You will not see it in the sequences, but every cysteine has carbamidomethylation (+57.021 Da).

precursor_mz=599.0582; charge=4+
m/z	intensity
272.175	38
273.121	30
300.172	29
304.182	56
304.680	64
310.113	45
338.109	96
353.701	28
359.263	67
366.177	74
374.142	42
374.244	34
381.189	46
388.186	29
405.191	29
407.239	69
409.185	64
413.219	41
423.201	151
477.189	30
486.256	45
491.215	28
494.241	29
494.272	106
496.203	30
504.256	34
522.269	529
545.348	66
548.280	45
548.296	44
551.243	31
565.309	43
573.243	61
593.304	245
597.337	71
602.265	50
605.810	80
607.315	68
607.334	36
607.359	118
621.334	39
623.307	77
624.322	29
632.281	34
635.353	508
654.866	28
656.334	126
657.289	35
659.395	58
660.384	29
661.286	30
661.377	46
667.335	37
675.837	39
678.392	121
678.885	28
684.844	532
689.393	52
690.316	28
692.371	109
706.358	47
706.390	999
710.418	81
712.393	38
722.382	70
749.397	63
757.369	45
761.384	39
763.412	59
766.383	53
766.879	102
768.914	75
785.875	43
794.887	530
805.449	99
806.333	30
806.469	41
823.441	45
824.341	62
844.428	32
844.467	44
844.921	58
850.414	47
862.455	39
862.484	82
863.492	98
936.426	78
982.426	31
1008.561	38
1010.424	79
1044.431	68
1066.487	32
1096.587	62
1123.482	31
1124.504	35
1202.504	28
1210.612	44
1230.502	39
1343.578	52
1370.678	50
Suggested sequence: LDHGVLAVGYGTDSGKDYWLVK (0.99)
Mods: none | Chemical formula: C110H165N27O33 | Precursor error: -1.1 ppm | Share of listed intensity explained: 60% | Cleavages seen: 16 of 21 | Neutral mass: 2392.204 Da
Marked peaks: 359.263 [y3 +LVK]; 545.348 [y4 +W]; 823.441 [y6 +DY]; 1008.561 [y8 +GK]; 548.296 [y9(2+) +S]; 1210.612 [y10 +D]; 605.810 [y10(2+)]; 656.334 [y11(2+) +T]; 684.844 [y12(2+) +G]; 766.383 [y13(2+) +Y]; 794.887 [y14(2+) +G]; 844.428 [y15(2+) +V]; 722.382 [y20(3+)]; 366.177 [b3 +LDH]; 423.201 [b4 +G]; 522.269 [b5 +V]; 635.353 [b6 +L]; 706.390 [b7 +A]; 353.701 [b7(2+)]; 805.449 [b8 +V]; 862.484 [b9 +G]; 675.837 [y12-H2O(2+)]; 757.369 [y13-H2O(2+)]; 785.875 [y14-H2O(2+)]; 405.191 [b4-H2O]; 504.256 [b5-H2O]; 844.467 [b9-H2O]; 494.272 [a5]; 607.359 [a6]; 678.392 [a7]; 272.175 [WL-CO internal]; 300.172 [WL internal]; 310.113 [DHG internal]; 388.186 [DSGK internal]; 407.239 [HGVL internal]; 409.185 [DHGV internal]

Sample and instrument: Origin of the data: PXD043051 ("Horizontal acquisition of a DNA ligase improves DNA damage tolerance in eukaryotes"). The biological source of the sample is Adineta vaga. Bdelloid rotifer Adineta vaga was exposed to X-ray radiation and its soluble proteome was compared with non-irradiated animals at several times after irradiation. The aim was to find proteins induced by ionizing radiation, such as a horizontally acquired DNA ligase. The sample was digested using trypsin. Acquired on timsTOF Pro.